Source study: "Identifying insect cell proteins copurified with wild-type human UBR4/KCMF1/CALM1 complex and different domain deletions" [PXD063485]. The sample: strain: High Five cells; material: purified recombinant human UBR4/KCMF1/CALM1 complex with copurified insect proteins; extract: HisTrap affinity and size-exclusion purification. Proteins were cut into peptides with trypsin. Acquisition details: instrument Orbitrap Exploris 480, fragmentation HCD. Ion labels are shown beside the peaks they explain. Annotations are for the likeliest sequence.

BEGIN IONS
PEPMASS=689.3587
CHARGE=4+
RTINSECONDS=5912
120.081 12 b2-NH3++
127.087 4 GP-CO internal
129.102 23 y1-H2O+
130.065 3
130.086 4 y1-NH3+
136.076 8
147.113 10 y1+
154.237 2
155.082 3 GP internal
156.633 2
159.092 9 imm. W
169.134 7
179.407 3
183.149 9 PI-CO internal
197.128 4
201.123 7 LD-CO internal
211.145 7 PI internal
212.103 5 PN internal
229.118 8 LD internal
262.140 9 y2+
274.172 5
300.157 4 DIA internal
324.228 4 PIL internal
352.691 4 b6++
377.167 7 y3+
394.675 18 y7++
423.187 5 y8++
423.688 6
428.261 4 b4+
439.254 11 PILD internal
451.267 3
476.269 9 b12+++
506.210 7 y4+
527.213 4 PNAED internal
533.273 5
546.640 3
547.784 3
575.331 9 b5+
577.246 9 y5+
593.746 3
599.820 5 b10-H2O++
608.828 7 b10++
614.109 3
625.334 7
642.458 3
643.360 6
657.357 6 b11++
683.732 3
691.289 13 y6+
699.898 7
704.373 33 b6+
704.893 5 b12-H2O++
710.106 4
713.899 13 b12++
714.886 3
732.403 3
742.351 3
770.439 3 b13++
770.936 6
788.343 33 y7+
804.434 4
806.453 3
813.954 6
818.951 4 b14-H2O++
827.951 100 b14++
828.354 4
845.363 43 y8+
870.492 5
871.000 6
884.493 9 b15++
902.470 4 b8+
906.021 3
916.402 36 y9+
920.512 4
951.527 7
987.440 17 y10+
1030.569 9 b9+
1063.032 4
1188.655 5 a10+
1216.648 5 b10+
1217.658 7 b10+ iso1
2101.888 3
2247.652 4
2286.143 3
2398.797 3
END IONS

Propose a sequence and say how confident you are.
VRTAFEPTKWPILDIAAGPNAEDDK
Confidence in the match: 99%
Other possibilities: none in contention

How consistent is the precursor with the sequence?
Theoretical m/z 689.3579; mass error +1.2 ppm.

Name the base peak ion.
The peak at m/z 827.951 is the ion b14++, which here means the first 14 residues (VRTAFEPTKWPILD), charge 2+.

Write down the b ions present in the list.
b4, b5, b6, b8, b9, b10, b11, b12, b13, b14 and b15.